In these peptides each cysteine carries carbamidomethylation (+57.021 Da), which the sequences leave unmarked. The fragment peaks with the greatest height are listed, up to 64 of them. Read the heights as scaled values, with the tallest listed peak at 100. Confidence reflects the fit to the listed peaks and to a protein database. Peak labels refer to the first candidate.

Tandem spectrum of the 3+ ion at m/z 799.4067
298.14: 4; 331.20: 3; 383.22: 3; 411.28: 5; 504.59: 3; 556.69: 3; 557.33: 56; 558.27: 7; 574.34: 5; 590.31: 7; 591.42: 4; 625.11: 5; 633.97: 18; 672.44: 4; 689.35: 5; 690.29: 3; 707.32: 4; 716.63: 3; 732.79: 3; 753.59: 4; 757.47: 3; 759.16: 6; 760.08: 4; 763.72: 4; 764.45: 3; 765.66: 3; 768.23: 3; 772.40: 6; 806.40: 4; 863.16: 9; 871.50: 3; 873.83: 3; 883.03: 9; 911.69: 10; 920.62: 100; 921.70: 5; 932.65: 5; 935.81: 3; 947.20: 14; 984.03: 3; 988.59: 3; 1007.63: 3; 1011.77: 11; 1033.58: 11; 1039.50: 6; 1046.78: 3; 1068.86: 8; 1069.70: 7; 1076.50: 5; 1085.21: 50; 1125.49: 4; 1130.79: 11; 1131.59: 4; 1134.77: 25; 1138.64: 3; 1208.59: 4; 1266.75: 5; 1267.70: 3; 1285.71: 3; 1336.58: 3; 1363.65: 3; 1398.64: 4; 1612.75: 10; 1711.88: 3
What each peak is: y3 = 331.20; y5 = 557.33; y8 = 932.65; y9 = 1033.58; y10 = 1130.79; y15²⁺ = 883.03; y16²⁺ = 947.20; y17²⁺ = 1011.77; y18²⁺ = 1085.21; y19²⁺ = 1134.77; b6 = 689.35; b10 = 1266.75; b10²⁺ = 633.97; b11 = 1363.65; b13²⁺ = 806.40; b14²⁺ = 863.16; b15²⁺ = 920.62; b18²⁺ = 1068.86; b15-H2O²⁺ = 911.69; y5 isotope = 558.27; y10 isotope = 1131.59; b10 isotope = 1267.70
Interpretation: KVFEQGYREEPTFIDPEAIK
Reliability: 99%
Calculated mass: 2395.2060 Da; Bonds covered: 14 of 19; Measured neutral mass: 2395.198 Da; Order not shown by the fragments: Y7-E10, P16-E17, I19-K20

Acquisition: Organisms in this study: Mus musculus and Rattus norvegicus. Sample conditions: method: Orbitrap Elite, nanoLC-MS/MS, CID top-10, positive; genotype: wild type; treatment: affinity purification with anti-GluA1-4 antibody mix. Digestion enzyme: trypsin. Fragmentation type: CID. Fragment tolerance: 0.5 m/z.